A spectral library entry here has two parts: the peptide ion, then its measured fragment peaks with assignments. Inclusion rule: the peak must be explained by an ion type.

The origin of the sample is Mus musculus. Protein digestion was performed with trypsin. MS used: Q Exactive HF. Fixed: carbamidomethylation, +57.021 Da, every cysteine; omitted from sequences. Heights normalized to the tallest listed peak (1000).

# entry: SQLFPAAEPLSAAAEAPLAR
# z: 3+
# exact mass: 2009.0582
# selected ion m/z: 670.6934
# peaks
120.081 <288> [immonium F]
169.097 <109> [internal PA]
173.128 <290> [internal LS-CO]
175.119 <176> [y1]
201.123 <247> [internal LS]
216.098 <1000> [b2]
240.134 <192> [internal PAA]
329.180 <537> [b3]
369.177 <392> [internal PAAE]
456.292 <418> [y4]
527.329 <452> [y5]
656.372 <420> [y6]
727.407 <609> [y7]
798.446 <333> [y8]
844.416 <207> [b8]
869.482 <270> [y9]
956.513 <341> [y10]
1166.649 <381> [y12]
Assignment confidence: very high, 99%

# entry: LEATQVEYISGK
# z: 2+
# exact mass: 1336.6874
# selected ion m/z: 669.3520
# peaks
129.102 <61> [y1-H2O]
130.086 <43> [y1-NH3]
136.076 <122> [immonium Y]
147.113 <54> [y1]
173.092 <131> [internal AT]
204.134 <128> [y2]
215.139 <1000> [a2]
230.114 <61> [internal TQ]
243.134 <949> [b2]
291.166 <489> [y3]
314.171 <234> [b3]
404.250 <175> [y4]
539.281 <51> [y10-H2O²⁺]
567.314 <65> [y5]
696.355 <277> [y6]
795.425 <385> [y7]
906.457 <59> [y8-NH3]
923.481 <183> [y8]
1024.531 <239> [y9]
1077.550 <55> [y10-H2O]
1095.569 <466> [y10]
1224.607 <108> [y11]
Assignment confidence: very high, 99%